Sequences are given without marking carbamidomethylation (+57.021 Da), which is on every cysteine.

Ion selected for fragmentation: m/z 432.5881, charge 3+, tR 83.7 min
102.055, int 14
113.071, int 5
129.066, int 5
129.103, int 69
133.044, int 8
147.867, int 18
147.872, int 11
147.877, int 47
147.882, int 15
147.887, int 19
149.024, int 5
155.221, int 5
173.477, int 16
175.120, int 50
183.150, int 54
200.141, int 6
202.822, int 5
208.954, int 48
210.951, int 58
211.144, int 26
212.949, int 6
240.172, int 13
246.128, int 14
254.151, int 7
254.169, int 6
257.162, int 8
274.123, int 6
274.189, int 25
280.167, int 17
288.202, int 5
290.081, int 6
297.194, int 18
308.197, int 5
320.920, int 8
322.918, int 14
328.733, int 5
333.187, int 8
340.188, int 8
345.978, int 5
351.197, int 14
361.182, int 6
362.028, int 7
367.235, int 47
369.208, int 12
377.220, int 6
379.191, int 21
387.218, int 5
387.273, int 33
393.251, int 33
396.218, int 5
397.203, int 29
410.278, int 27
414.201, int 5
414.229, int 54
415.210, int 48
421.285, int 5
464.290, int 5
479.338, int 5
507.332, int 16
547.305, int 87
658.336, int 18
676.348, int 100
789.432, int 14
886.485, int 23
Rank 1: AKPLPIECIVR
Match probability: 98%
PTMs: only the fixed ones; Elemental formula: C58H102N16O15S; Matched intensity: 41%; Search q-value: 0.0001; Protein match: Phosphoribosylaminoimidazole-succinocarboxamide synthase (purC, Q72DY4); Position in protein: 105-115; Organism: Nitratidesulfovibrio vulgaris; Precursor neutral mass: 1294.742 Da
Annotation:
mz,ion
175.120,y1 +R
274.189,y2 +V
387.273,y3 +I
547.305,y4 +C
676.348,y5 +E
789.432,y6 +I
886.485,y7 +P
200.141,b2 +AK
297.194,b3 +P
410.278,b4 +L
507.332,b5 +P
254.169,b5 2+
257.162,y2-NH3
658.336,y5-H2O
280.167,b3-NH3
393.251,b4-NH3
479.338,a5
308.197,internal PLP
340.188,internal PIE
421.285,internal PLPI
102.055,Imm-E
133.044,Imm-C(cam)

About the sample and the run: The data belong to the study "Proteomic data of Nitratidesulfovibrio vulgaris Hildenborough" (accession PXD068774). Sample from Nitratidesulfovibrio vulgaris str. Hildenborough. Experimental condition: strain: Hildenborough DSM 644; material: whole cell pellet; treatment: no sulfamethoxazole; dose: 0 µM; medium: hydrogen, acetate, sulfate; time: day 31, late stationary phase; extract: tryptic digest of crude extract. The proteins had been digested by trypsin. Instrument used: Orbitrap Fusion. Fragmentation used: HCD.